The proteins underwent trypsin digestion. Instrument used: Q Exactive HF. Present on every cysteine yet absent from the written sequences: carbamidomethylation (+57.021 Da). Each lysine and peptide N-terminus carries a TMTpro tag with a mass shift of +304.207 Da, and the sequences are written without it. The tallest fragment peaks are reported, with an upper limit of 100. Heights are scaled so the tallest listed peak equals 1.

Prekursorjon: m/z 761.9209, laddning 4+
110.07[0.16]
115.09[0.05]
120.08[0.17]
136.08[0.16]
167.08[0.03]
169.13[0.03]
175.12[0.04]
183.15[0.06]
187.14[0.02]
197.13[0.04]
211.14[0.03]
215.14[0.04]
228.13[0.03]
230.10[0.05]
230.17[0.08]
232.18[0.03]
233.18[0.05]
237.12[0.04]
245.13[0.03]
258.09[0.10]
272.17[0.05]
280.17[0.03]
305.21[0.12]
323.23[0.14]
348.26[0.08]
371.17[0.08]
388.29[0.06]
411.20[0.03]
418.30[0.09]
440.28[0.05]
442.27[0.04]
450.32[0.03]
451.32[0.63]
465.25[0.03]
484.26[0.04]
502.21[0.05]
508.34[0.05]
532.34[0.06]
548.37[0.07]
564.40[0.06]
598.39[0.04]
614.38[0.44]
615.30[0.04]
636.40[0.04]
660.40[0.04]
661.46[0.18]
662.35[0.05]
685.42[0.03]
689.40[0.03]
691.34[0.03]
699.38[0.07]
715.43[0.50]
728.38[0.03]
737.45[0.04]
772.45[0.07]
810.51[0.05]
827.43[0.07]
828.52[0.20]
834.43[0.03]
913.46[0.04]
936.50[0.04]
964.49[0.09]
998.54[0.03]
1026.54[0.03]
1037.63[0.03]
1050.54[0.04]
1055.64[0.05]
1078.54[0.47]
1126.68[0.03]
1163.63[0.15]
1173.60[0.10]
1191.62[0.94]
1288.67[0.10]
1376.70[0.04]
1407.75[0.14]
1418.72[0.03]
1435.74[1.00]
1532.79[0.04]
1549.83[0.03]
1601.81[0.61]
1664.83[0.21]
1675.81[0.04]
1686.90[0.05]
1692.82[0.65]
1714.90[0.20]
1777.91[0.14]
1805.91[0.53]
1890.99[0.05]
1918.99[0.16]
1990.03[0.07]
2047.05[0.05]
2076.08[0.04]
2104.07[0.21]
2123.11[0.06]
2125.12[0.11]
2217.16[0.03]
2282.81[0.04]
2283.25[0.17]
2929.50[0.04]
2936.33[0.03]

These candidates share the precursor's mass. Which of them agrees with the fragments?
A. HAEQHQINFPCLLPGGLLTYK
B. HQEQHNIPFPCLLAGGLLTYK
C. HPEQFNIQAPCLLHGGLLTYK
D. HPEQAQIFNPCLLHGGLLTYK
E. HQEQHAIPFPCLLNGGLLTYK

Choose B, HQEQHNIPFPCLLAGGLLTYK. Matches (b and y ions) = 10 for A, 22 for B, 10 for C, 10 for D and 13 for E.

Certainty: high
Fragment assignments: 1435.74 b(9), 1191.62 b(7), 1692.82 b(11), 451.32 y(1), 1805.91 b(12), 715.43 y(3), 1078.54 b(6), 614.38 y(2), 2104.07 b(16), 1664.83 a(11), 828.52 y(4), 120.08 imm. F, 110.07 imm. H, 1918.99 b(13), 136.08 imm. Y, 1163.63 a(7), 1777.91 a(12), 1407.75 a(9), 305.21 cleaved tag, 1288.67 b(8), 258.09 int. PC, 964.49 b(5), 371.17 int. PCL, 1990.03 b(14), 699.38 b(3), 827.43 b(4), 183.15 int. IP-28, 2047.05 b(15), 1055.64 y(7), 1890.99 a(13), 810.51 y(4)-18, 502.21 int. PFPC, 230.10 int. PC-28, 936.50 a(5), 1675.81 b(11)-17, 1050.54 a(6), 442.27 b(1), 484.26 int. PCLL, 1532.79 b(10), 615.30 int. PFPCL, 2076.08 a(16), 215.14 int. LT, 197.13 int. LT-18, 1418.72 b(9)-17, 728.38 int. PFPCLL, 1126.68 y(8), 2217.16 b(17), 228.13 int. NI, 245.13 int. PF, 211.14 int. IP, 1037.63 y(7)-18, 187.14 int. LT-28